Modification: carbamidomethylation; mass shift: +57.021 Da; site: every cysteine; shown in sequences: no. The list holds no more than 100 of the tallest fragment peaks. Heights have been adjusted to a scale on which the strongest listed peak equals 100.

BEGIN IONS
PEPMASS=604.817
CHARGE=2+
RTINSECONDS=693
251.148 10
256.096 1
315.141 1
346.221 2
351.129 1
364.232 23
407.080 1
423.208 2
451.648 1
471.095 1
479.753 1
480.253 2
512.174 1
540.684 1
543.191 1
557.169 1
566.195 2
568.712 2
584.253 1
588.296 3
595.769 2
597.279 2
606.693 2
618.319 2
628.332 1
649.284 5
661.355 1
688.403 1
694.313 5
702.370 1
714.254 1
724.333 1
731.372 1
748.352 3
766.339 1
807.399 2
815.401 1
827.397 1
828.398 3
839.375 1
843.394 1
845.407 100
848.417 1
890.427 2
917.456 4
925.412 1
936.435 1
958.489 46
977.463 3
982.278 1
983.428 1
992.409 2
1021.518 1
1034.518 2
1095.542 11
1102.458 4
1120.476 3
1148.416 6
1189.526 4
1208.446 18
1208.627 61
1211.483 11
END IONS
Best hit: LHLPVQSGSDR
P(correct): 99%
Modified residues: none; Elemental formula: C51H85N17O17; Monoisotopic mass: 1207.6309 Da; Cleavages seen: 7 of 10; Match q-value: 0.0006; Source protein: tRNA-2-methylthio-N(6)-dimethylallyladenosine synthase (miaB, A0A258DER0); Protein positions: 224-234; Species: Caulobacter vibrioides; Observed mass: 1207.619 Da; Cleavage: one end was not made by the enzyme; Order not shown by the fragments: S7-D10
Ions assigned: 251.148 (b2) | 346.221 (b3-H2O) | 364.232 (b3) | 423.208 (y8^2+) | 479.753 (y9^2+) | 649.284 (y6) | 688.403 (b6) | 748.352 (y7) | 827.397 (y8-H2O) | 845.407 (y8) | 958.489 (y9) | 1034.518 (b10) | 1095.542 (y10) | 1208.627 (prec)

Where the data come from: Cleaved with trypsin. Mass spectrometer used: timsTOF Pro.